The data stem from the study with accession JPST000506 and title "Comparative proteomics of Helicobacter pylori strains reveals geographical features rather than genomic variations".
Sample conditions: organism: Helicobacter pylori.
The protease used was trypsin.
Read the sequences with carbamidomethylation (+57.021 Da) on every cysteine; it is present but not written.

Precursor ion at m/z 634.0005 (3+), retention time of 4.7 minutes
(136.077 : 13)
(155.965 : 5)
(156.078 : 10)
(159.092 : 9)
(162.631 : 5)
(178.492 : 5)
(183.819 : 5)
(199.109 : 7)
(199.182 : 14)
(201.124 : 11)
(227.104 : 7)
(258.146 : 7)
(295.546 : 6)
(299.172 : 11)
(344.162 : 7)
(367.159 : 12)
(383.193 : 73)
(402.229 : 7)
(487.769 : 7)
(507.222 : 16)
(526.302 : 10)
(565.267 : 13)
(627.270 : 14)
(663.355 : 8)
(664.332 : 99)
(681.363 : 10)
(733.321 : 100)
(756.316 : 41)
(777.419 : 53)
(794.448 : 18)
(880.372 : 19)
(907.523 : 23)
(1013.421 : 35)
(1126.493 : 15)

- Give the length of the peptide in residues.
  Length: 17 residues.

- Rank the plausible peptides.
  QGLPGLDLIIFPEYSTH [99%]

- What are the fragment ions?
  imm Y (136.077); y(1) (156.078); internal PE-CO (199.109); internal PE (227.104); b(3) (299.172); y(3) (344.162); y(6)++ (367.159); internal PGLD (383.193); y(4) (507.222); b(7)-H2O (663.355); b(7)-NH3 (664.332); b(7) (681.363); y(6) (733.321); b(8)-NH3 (777.419); b(8) (794.448); y(7) (880.372); b(9) (907.523)

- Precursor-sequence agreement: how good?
  theoretical_mz=633.9999; error=+1.0 ppm.